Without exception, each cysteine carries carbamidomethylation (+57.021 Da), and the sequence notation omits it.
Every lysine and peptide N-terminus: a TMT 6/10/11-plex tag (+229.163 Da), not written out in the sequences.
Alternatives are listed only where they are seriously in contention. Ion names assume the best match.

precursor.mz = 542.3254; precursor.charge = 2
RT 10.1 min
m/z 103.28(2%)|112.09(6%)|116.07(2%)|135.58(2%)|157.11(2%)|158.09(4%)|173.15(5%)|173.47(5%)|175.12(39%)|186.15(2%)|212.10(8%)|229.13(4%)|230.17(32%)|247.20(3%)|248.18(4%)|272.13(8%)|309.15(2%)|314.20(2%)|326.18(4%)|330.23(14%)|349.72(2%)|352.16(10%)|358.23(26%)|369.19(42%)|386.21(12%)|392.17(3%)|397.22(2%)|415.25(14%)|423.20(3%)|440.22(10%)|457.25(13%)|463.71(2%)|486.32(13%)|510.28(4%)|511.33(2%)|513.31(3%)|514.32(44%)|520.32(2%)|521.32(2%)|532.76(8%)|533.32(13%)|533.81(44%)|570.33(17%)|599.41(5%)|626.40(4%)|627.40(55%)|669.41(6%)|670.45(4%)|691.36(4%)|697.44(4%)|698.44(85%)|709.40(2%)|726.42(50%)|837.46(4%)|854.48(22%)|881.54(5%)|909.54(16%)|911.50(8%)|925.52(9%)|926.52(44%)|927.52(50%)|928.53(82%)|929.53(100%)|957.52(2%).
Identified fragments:
- 112.09: imm. R-NH3
- 157.11: y1-H2O
- 158.09: y1-NH3
- 175.12: y1
- 212.10: int(PN)
- 229.13: y4 2+
- 230.17: intact tag
- 272.13: y2-NH3
- 330.23: a1
- 358.23: b1
- 369.19: y3-NH3
- 386.21: y3
- 415.25: b2
- 440.22: y4-NH3
- 457.25: y4
- 486.32: a3
- 514.32: b3
- 533.32: precursor-H2O 2+
- 533.81: precursor-NH3 2+
- 570.33: y5
- 599.41: a4
- 627.40: b4
- 669.41: y6
- 698.44: b5
- 709.40: y7-NH3
- 726.42: y7
- 881.54: a7
- 909.54: b7
Putative peptide: QGVIAPNR [0.99]
Mods: only the fixed ones
Theoretical neutral mass: 1082.6399 Da
Precursor error: -3.4 ppm
Source protein: 40S ribosomal protein S6 (CTHT_0005340, G0RY43)
Observed mass: 1082.636 Da

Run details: Material from Thermochaetoides thermophila was analysed. Recorded for this sample: strain: CGMCC 3.17990; material: mycelium; medium: CCM medium; time: 3 days growth; temperature: 30, 50 and 55 °C mixed in one TMT set; fraction: 16. Digestion: trypsin. Spectra were acquired by HCD fragmentation; the instrument was Q Exactive Plus.